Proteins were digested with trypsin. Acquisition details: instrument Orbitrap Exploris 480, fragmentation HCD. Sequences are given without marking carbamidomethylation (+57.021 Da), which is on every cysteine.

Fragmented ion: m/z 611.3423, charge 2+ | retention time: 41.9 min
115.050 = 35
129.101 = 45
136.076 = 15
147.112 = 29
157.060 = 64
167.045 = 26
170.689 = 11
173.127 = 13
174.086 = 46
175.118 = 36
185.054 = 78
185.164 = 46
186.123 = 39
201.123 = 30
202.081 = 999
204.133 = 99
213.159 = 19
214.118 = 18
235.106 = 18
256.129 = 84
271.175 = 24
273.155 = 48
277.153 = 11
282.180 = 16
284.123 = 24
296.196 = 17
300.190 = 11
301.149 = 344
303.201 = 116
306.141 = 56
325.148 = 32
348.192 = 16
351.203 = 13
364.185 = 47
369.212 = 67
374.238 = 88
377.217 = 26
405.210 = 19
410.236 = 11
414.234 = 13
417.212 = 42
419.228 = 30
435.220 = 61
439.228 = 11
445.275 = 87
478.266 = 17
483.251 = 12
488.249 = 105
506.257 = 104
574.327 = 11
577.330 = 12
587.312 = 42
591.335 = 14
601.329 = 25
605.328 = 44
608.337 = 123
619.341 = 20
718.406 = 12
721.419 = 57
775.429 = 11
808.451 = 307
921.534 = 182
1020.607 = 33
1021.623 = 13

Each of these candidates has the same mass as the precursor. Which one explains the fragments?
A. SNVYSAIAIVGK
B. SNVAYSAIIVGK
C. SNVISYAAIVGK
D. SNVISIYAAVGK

D, which is SNVISIYAAVGK. Matches among the b and y ions: 7 for A, 7 for B, 10 for C and 13 for D.

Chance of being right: 99%
Explained peaks: {"202.08": "b2", "301.15": "b3", "808.45": "y8", "921.53": "y9", "608.34": "y6", "303.20": "y3", "204.13": "y2", "374.24": "y4", "445.28": "y5", "185.05": "b2-NH3", "435.22": "SIYA internal", "721.42": "y7", "306.14": "YAA internal", "273.16": "a3", "364.19": "SIY internal", "174.09": "a2", "185.16": "VI-CO internal", "129.10": "y1-H2O", "186.12": "y2-H2O", "1020.61": "y10", "201.12": "IS internal", "419.23": "IYAA internal", "147.11": "y1", "284.12": "b3-NH3", "213.16": "VI internal", "405.21": "YAAV internal", "214.12": "NV internal", "235.11": "YA internal", "348.19": "IYA internal", "282.18": "VIS-H2O internal", "136.08": "imm. Y", "173.13": "IS-CO internal", "414.23": "b4", "483.25": "b5-H2O", "277.15": "IY internal", "300.19": "VIS internal"}